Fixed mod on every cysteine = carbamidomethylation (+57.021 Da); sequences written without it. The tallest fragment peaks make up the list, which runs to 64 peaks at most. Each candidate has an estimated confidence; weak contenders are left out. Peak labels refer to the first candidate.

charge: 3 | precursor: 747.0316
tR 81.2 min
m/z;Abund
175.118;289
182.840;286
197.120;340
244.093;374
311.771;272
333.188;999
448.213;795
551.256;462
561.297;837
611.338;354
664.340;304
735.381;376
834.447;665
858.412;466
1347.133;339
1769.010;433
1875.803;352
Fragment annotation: y1 = 175.118, y3 = 333.188, y4 = 448.213, y5 = 561.297, b5 = 551.256, b6 = 664.340, b7 = 735.381, b8 = 834.447, y7-NH3 = 858.412, int. NE = 244.093
Ranked matches:
1) LGEHNIAVNEGTEQWIDASR - highly likely
Mods: none; Elemental formula: C95H147N29O34; Theoretical neutral mass: 2238.0665 Da; Error: +2.9 ppm; Taxon: Sparus aurata; Measured neutral mass: 2238.073 Da; Order taken from the database: L1-N5, N9-W15, A18-S19

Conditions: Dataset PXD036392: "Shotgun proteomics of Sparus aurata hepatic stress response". Organism(s): Sparus aurata. The sample: material: liver; trial: overcrowding; time: 54 days. Protease for the digest: trypsin. The instrument in this experiment was Q Exactive.